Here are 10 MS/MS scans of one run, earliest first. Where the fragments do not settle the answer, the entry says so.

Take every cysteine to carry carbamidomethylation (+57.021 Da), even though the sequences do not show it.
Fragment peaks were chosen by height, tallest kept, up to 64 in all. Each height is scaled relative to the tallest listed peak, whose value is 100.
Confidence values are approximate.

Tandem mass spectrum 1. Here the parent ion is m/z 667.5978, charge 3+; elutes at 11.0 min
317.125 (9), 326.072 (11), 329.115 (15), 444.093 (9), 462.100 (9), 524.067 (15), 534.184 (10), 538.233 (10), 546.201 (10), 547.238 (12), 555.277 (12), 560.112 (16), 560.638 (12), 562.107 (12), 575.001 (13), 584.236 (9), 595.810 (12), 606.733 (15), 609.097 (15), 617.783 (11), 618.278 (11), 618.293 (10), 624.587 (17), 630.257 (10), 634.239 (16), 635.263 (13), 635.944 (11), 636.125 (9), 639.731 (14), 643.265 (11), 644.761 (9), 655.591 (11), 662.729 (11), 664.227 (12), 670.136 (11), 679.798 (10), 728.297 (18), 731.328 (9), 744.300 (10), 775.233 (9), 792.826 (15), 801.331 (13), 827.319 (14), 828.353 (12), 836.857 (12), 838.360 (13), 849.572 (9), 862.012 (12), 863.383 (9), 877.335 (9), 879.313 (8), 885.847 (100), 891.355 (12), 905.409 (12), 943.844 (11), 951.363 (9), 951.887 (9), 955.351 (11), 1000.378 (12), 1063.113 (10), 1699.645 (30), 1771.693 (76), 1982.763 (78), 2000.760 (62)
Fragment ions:
b5 546.201
y5-H2O 555.277
b12-NH3²⁺ 662.729
y13²⁺ 728.297
y14²⁺ 792.826
y15-H3PO4²⁺ 801.331
y7 827.319
y16-H3PO4²⁺ 836.857
y16-NH3²⁺ 877.335
b16²⁺ 879.313
y16²⁺ 885.847
y15 1699.645
Top candidate: TEADEDRGQGDS[Phospho]SEEAPK [possible] or TEADEDRGQGDSS[Phospho]EEAPK [unlikely]
Protein match: Sushi domain-containing protein 5 (SUSD5, O60279); Location: 229-246; Taxon: Homo sapiens; Observed mass: 1999.772 Da

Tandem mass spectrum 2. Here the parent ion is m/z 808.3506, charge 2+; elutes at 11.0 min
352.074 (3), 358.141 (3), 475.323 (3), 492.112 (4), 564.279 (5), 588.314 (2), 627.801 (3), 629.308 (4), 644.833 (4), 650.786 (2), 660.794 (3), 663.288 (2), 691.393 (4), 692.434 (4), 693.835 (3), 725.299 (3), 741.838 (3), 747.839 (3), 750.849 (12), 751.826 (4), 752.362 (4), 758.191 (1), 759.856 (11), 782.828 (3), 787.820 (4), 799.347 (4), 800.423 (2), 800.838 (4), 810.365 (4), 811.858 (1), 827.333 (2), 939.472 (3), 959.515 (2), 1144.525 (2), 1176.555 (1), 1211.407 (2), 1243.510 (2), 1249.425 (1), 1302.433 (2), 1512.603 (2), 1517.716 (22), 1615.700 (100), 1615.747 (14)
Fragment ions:
y4 475.323
y12-H2O²⁺ 627.801
y13-H3PO4²⁺ 644.833
y6 691.393
precursor-H2O²⁺ 799.347
b9-H3PO4 827.333
y9-H3PO4 959.515
y10 1144.525
b12-NH3 1211.407
b13-H3PO4 1243.510
precursor 1615.700
Top candidate: NDNGASGQT[Phospho]SESIKK [possible] or NDNGAS[Phospho]GQTSESIKK [unlikely] or NDNGASGQTS[Phospho]ESIKK [unlikely]
Protein match: SAFB-like transcription modulator (SLTM, Q9NWH9); Location: 528-542; Taxon: Homo sapiens; Observed mass: 1614.687 Da

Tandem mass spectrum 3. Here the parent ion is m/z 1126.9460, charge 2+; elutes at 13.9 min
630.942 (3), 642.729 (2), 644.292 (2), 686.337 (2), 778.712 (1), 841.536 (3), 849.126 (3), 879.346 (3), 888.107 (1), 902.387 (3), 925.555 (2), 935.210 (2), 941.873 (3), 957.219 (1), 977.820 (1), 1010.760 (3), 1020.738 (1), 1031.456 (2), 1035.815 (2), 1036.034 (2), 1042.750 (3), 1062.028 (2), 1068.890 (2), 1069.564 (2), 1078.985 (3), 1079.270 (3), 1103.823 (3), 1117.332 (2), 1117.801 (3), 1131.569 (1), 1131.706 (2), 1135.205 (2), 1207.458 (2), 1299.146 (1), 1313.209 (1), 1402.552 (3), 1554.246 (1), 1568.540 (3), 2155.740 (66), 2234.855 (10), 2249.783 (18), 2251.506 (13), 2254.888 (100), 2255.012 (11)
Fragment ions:
y6 686.337
b9 902.387
y10 1207.458
Top candidate: NGSNPETTTSGGCHS[Phospho]PEDTPK [possible]
Observed mass: 2251.877 Da

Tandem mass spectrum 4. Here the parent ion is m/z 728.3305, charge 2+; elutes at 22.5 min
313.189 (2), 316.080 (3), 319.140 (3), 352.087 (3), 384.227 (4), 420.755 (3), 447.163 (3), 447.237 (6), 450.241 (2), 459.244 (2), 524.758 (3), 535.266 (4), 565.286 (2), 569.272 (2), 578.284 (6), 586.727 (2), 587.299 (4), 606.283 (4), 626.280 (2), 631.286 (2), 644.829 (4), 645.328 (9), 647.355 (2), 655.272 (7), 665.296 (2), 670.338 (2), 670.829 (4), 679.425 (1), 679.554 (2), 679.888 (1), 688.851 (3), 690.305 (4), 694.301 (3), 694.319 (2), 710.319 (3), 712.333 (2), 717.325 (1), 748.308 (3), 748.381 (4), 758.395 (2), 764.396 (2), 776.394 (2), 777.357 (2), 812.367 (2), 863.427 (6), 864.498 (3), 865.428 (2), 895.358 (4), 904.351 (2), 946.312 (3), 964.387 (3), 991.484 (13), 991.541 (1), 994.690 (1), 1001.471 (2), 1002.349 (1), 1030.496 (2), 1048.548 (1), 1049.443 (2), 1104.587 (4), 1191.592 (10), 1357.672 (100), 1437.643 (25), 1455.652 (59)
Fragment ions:
b3 352.087
b4-H2O 447.163
y3 447.237
b10-H3PO4²⁺ 524.758
y10-H2O²⁺ 587.299
b11-H3PO4²⁺ 606.283
y11²⁺ 644.829
y5 647.355
b11²⁺ 655.272
y6-H2O 758.395
y6 776.394
b8-H3PO4 812.367
y7 863.427
y8 991.484
y9 1104.587
y10 1191.592
precursor 1455.652
Top candidate: S[Phospho]PSLQSETVHYK [confident]
Share of listed intensity explained: 36%; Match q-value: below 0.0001; Protein match: E3 ubiquitin-protein ligase MGRN1 (MGRN1, O60291); Location: 153-164; Taxon: Homo sapiens; Observed mass: 1454.646 Da; Stretches of unproven order: T8-V9, H10-Y11

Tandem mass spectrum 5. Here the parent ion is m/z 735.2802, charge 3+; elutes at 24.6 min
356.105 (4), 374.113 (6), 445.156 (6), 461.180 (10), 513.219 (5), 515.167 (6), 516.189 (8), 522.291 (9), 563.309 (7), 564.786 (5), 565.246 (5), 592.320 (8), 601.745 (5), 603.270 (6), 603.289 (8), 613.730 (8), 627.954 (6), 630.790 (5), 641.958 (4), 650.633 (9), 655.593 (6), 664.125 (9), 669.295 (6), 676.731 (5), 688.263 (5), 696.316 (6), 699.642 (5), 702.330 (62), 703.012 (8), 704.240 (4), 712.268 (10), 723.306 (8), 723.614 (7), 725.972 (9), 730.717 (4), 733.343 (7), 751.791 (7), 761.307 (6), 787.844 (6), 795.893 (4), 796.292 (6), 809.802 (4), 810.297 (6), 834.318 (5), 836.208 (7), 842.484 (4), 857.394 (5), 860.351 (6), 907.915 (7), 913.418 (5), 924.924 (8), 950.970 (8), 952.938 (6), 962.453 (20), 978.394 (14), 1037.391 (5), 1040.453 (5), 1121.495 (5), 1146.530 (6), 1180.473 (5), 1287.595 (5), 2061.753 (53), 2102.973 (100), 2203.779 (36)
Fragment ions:
b5 516.189
y8²⁺ 613.730
y13-H3PO4²⁺ 860.351
y15 2061.753
Top candidate: AADEEAFEDNS[Phospho]EEY[Phospho]IRR [probable]
Share of listed intensity explained: 12%; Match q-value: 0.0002; Protein match: Exportin-2 (CSE1L, P55060); Location: 356-372; Taxon: Homo sapiens; Observed mass: 2202.819 Da; Stretches of unproven order: D3-E5, A6-D9, N10-R17

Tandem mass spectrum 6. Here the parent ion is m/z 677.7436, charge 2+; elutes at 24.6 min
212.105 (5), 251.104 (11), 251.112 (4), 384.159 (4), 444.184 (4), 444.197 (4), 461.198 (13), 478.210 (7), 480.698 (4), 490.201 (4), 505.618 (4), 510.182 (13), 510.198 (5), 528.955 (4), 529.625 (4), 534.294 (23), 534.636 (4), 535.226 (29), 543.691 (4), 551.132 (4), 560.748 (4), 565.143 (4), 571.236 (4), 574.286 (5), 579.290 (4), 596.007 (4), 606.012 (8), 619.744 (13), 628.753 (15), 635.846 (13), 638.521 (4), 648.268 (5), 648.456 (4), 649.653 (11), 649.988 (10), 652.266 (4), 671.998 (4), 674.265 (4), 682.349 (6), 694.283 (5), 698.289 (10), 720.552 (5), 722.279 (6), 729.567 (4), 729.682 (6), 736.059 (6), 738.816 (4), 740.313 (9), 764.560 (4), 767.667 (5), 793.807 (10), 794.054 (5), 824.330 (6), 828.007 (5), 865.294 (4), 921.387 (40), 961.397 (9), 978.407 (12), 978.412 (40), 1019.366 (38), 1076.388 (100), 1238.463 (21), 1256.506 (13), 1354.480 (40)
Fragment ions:
int GPG 212.105
a2 251.104
y7-H3PO4²⁺ 384.159
y9-H3PO4²⁺ 461.198
y4 478.210
b5 490.201
y9²⁺ 510.182
y5 535.226
y11-H3PO4²⁺ 571.236
precursor-H3PO4²⁺ 628.753
y6 698.289
b7-H3PO4 722.279
y8-H3PO4 824.330
y7 865.294
y9-H3PO4 921.387
y10-H3PO4 978.412
y9 1019.366
y10 1076.388
precursor 1354.480
Top candidate: DYGPGS[Phospho]YGGMDR [confident]
Share of listed intensity explained: 57%; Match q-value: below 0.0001; Protein match: DBIRD complex subunit ZNF326 (ZNF326, Q5BKZ1); Location: 25-36; Taxon: Homo sapiens; Observed mass: 1353.473 Da; Stretches of unproven order: D1-Y2, P4-G5, G9-R12

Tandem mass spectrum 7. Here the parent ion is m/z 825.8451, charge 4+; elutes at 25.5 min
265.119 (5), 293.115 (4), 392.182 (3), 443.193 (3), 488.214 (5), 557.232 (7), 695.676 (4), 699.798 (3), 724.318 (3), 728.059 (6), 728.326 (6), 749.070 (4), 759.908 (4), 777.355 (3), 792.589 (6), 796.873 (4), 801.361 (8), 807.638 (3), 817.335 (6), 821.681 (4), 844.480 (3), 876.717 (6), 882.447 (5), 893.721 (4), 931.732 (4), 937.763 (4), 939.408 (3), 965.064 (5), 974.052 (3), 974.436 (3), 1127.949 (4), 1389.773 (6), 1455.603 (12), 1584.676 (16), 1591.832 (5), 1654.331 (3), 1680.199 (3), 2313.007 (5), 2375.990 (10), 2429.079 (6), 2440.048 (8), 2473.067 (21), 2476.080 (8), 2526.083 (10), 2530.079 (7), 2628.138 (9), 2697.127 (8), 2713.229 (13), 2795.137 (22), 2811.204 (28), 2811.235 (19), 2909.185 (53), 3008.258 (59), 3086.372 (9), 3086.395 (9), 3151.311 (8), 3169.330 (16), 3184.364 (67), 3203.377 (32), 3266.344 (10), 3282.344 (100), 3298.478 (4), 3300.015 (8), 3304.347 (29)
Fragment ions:
a2 265.119
b2 293.115
b3 392.182
b4-H2O 488.214
y12²⁺ 759.908
y21³⁺ 876.717
y11 1389.773
y19 2440.048
y21 2628.138
y22 2795.137
y23-H3PO4 2811.204
y23 2909.185
y24 3008.258
Top candidate: EYVNS[Phospho]TSEES[Phospho]HDEDEIRPVQQQDLHR [possible] or EYVNS[Phospho]TS[Phospho]EESHDEDEIRPVQQQDLHR [unlikely] or EYVNSTS[Phospho]EES[Phospho]HDEDEIRPVQQQDLHR [unlikely] or EYVNS[Phospho]T[Phospho]SEESHDEDEIRPVQQQDLHR [unlikely]
Observed mass: 3299.351 Da

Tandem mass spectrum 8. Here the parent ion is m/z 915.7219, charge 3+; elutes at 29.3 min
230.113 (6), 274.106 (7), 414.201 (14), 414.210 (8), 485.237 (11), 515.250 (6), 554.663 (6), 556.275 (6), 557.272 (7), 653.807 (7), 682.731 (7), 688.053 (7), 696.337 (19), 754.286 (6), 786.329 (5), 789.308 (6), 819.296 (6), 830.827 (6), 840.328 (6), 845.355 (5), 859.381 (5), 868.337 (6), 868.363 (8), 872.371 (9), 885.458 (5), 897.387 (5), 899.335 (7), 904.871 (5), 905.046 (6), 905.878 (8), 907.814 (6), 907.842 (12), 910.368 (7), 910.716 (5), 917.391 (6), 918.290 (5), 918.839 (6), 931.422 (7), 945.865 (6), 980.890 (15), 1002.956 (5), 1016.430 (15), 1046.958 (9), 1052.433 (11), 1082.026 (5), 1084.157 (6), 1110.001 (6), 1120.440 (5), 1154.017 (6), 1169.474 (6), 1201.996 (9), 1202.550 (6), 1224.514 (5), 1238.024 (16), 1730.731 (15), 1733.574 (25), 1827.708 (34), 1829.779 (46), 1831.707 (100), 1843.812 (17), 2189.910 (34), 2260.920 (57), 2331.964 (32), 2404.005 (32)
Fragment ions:
int ASA 230.113
b5 414.201
b6 485.237
b7 556.275
b9-H2O 696.337
y17²⁺ 830.827
y21²⁺ 980.890
y23-H3PO4²⁺ 1002.956
y22²⁺ 1016.430
y27²⁺ 1201.996
y24 2189.910
y25 2260.920
y26 2331.964
Top candidate: [Acetyl]-AASAAAASAAAASAASGS[Phospho]PGPGEGS[Phospho]AGGEKR [possible] or [Acetyl]-AASAAAASAAAASAAS[Phospho]GS[Phospho]PGPGEGSAGGEKR [unlikely] or [Acetyl]-AASAAAASAAAASAAS[Phospho]GSPGPGEGS[Phospho]AGGEKR [unlikely]
Protein match: Transcription intermediary factor 1-beta (TRIM28, Q13263); Location: 2-32; Taxon: Homo sapiens; Observed mass: 2744.144 Da

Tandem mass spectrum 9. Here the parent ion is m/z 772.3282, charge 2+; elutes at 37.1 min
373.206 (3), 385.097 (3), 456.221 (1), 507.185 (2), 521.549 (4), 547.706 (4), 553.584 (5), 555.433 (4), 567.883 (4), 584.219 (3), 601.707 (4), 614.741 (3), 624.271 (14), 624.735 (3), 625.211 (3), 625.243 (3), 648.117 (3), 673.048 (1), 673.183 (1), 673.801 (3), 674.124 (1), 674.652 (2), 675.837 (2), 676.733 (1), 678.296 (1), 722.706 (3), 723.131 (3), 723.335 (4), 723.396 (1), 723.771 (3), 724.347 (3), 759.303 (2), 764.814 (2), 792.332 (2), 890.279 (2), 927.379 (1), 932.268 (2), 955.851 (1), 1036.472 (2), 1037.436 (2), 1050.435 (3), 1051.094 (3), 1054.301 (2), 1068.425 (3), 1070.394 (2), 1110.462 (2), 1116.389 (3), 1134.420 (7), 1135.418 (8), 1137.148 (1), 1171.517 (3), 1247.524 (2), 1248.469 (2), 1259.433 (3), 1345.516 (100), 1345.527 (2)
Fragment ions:
y12-H3PO4²⁺ 624.271
y11²⁺ 624.735
y13-H3PO4²⁺ 673.801
precursor-H3PO4²⁺ 723.335
b9 1037.436
y10 1134.420
y10+i 1135.418
y11 1248.469
y12 1345.516
Top candidate: VVPNPFS[Phospho]ESGGDMK [possible] or VVPNPFSES[Phospho]GGDMK [unlikely]
Protein match: DNA ligase 3 (LIG3, P49916); Location: 122-135; Taxon: Homo sapiens; Observed mass: 1542.642 Da

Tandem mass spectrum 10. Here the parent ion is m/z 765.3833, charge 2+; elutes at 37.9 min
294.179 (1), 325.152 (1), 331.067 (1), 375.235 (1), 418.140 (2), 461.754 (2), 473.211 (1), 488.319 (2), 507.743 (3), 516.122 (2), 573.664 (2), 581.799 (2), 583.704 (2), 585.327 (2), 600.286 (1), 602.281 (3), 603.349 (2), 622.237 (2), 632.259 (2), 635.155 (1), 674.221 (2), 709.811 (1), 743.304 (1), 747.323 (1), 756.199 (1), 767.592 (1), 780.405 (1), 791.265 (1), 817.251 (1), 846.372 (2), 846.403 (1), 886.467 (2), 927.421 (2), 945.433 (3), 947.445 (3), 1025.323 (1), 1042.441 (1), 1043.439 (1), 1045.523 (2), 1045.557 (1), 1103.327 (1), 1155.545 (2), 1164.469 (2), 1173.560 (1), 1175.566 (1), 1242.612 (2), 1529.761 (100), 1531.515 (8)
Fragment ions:
y3 375.235
y4 488.319
b5 585.327
y5 603.349
y6 846.372
b7 927.421
y7 945.433
b8 1042.441
b8+i 1043.439
b9 1155.545
y9 1173.560
precursor 1529.761
Top candidate: KVEEVVY[Phospho]DLSIR [probable]
Share of listed intensity explained: 65%; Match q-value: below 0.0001; Protein match: Translin (TSN, Q15631); Location: 204-215; Taxon: Homo sapiens; Observed mass: 1528.752 Da; Stretches of unproven order: K1-E3, E4-V5, S10-R12

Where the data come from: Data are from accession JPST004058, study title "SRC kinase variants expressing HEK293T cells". The specimen is from Homo sapiens. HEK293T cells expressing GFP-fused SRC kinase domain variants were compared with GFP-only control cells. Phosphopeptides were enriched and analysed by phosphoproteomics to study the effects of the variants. The sample: strain: HEK293T; material: cell lysate; extract: TiO2 phosphopeptide enrichment. The protein sample was treated with trypsin for digestion.